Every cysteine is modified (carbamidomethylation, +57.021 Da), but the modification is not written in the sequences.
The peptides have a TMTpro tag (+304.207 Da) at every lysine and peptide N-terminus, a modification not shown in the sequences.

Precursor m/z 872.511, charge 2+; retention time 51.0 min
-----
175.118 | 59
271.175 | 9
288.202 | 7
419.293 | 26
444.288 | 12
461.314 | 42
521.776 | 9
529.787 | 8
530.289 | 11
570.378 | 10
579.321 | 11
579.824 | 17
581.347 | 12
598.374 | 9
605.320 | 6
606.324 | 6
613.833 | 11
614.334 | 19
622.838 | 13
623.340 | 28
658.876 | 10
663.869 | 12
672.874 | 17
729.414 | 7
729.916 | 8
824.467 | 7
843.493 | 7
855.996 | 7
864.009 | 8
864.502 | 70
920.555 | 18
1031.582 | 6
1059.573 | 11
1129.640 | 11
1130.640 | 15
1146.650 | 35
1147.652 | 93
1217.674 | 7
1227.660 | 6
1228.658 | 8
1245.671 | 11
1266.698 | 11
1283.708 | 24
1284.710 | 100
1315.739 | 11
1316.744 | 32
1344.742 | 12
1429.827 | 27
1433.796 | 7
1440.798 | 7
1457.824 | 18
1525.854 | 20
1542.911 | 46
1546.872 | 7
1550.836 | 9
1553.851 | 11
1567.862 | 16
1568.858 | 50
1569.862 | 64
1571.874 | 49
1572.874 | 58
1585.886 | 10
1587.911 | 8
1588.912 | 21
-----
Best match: RHPEYAVSVLLR (0.99)
Chemical formula: C73[13C]7H131N21[15N]2O20
Theoretical neutral mass: 1743.0116 Da
Intensity explained: 21%
Bonds covered: 8 of 11
Protein: Albumin (ALB, P02769)
Protein positions: 360-371
Protein's organism: Bos taurus
Neutral mass: 1743.007 Da
Matched peaks:
175.118  y1
461.314  b1
1146.650  y10
1283.708  y11
920.555  y8
622.838  b8^2+
581.347  b2-NH3
613.833  b8-H2O^2+
579.321  b7^2+
570.378  a2
598.374  b2
271.175  y2-NH3
529.787  b6^2+
824.467  b4
288.202  y2
1031.582  y9-H2O

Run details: Sample organism: Homo sapiens. Recorded for this sample: strain: IMR-90; material: lung fibroblast culture supernatant (secretome); method: TMT multiplexed, Orbitrap Fusion Lumos; extract: tryptic peptides. Cleaved with trypsin.